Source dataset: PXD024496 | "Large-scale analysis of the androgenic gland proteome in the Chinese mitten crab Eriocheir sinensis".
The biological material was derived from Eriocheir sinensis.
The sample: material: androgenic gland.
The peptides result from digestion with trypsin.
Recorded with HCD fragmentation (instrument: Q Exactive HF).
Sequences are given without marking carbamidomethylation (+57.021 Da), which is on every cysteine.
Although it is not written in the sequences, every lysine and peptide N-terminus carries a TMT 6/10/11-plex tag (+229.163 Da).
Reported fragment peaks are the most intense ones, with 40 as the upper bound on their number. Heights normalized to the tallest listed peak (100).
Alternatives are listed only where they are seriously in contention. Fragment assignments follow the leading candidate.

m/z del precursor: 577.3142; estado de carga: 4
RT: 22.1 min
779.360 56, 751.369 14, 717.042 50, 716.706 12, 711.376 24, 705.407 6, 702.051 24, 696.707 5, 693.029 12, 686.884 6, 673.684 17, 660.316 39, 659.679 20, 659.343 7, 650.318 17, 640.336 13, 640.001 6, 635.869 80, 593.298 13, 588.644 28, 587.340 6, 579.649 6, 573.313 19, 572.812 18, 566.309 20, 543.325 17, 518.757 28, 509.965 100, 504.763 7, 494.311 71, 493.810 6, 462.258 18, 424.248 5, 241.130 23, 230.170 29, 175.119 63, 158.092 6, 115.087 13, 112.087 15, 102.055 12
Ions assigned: 102.055: immonium E, 112.087: immonium R-NH3, 158.092: y1-NH3, 175.119: y1, 230.170: intact tag, 424.248: y10+++, 462.258: b2, 494.311: y7++, 509.965: y12+++, 518.757: b7++, 543.325: y5, 572.812: parent-H2O++++, 587.340: y9++, 588.644: b12+++, 593.298: b3, 635.869: y10++, 640.001: b14+++, 640.336: b14+++ isotope, 650.318: b4, 659.343: y16+++, 660.316: b10++, 673.684: b15+++, 705.407: y11-NH3++, 711.376: b16+++, 751.369: a5, 779.360: b5
Best hit: TMMGETRPADSKPGTIR [0.99]
Molecular formula: C91[13C]8H170N26[15N]2O30S2; Error: -0.5 ppm; Share of listed intensity explained: 76%; Bonds covered: 12 of 16; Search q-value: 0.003; Protein: Nucleoside diphosphate kinase (E7CHR6); Location: 88-104